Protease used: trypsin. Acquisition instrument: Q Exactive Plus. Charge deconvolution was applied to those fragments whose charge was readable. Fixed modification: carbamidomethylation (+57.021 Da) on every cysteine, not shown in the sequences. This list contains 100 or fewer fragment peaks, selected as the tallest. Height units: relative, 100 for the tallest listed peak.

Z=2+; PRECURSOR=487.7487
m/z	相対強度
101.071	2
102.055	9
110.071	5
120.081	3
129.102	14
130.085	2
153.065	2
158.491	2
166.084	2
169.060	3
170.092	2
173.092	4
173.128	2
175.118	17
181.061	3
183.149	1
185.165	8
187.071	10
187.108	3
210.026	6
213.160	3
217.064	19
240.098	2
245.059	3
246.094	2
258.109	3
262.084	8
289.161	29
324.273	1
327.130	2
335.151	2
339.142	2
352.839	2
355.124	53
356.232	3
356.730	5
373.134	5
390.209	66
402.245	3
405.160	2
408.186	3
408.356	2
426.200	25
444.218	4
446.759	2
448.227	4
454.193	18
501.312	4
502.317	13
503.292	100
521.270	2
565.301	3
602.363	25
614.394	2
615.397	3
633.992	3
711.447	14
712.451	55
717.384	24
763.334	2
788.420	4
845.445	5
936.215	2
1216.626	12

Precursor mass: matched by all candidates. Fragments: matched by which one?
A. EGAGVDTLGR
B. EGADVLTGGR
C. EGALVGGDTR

B

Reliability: 99%
Peak assignments:
  102.055 a1
  169.060 b2-H2O
  175.118 y1
  185.165 int(VL-CO)
  187.071 b2
  213.160 int(VL)
  240.098 b3-H2O
  258.109 b3
  289.161 y3
  355.124 b4-H2O
  373.134 b4
  390.209 y4
  454.193 b5-H2O
  503.292 y5
  602.363 y6
  717.384 y7
  788.420 y8
  845.445 y9